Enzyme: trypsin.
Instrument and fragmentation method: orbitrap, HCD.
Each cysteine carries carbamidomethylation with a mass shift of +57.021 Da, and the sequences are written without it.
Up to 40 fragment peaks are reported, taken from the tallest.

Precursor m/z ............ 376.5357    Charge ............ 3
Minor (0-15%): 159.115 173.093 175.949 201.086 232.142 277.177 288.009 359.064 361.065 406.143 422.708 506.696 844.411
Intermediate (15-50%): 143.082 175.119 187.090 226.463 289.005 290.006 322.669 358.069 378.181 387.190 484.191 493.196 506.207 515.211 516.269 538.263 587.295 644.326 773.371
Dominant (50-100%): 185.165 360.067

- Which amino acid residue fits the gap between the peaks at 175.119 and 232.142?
  The two peaks differ by 57.023; this matches glycine (G), residue mass 57.021.

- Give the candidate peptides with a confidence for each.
  IVAAEGAFHGR, 0.99

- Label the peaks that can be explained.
  175.119 = y1 | 185.165 = a2 | 232.142 = y2 | 322.669 = y6 2+ | 378.181 = y7-H2O 2+ | 387.190 = y7 2+ | 422.708 = y8 2+ | 516.269 = y4 | 644.326 = y6 | 773.371 = y7 | 844.411 = y8

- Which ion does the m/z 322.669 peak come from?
  The ion at m/z 322.669 is y6 2+, corresponding to the last 6 residues (GAFHGR), charge 2+.

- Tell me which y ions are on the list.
  y1, y2, y4, y6, y7 and y8.